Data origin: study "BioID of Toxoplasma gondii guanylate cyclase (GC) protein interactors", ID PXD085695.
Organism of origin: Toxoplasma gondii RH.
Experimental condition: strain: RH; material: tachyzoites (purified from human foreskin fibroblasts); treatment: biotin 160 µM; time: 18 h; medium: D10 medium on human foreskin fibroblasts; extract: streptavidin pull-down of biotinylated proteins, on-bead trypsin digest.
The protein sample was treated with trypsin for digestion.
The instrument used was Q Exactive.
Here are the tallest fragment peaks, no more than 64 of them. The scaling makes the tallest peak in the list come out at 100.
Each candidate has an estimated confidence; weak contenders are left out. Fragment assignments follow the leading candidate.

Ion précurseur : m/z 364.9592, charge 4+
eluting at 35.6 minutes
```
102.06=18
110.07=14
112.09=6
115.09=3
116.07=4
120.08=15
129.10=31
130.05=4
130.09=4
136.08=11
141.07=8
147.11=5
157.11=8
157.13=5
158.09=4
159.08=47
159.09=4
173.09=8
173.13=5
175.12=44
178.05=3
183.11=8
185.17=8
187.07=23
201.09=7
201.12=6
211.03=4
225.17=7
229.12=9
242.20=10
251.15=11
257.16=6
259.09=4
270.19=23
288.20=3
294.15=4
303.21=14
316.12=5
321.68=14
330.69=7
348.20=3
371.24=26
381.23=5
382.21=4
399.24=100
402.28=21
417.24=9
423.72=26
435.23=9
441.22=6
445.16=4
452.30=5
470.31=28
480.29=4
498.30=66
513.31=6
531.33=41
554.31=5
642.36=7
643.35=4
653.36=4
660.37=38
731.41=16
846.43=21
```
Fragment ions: {"175.12": "y1 +R", "303.21": "y2 +K", "402.28": "y3 +V", "531.33": "y4 +E", "660.37": "y5 +E", "330.69": "y5 2+", "731.41": "y6 +A", "846.43": "y7 +D", "423.72": "y7 2+", "270.19": "b2 +RL", "399.24": "b3 +E", "498.30": "b4 +V", "157.11": "y1-H2O", "158.09": "y1-NH3", "513.31": "y4-H2O", "257.16": "y4-H2O 2+", "642.36": "y5-H2O", "321.68": "y5-H2O 2+", "381.23": "b3-H2O", "382.21": "b3-NH3", "242.20": "a2", "371.24": "a3", "470.31": "a4", "159.08": "internal-DA-CO", "173.09": "internal-AE-CO", "187.07": "internal-DA", "201.09": "internal-AE", "201.12": "internal-EV-CO", "229.12": "internal-EV", "259.09": "internal-EE", "316.12": "internal-DAE", "445.16": "internal-DAEE", "102.06": "immonium E", "112.09": "immonium R-NH3"}
Possible identities:
#1 RLEVIDAEEVKR (prob. 99%)
Backbone bonds with an ion: 10 of 11; Measured neutral mass: 1455.808 Da; Residues whose order the peaks leave open: R1-L2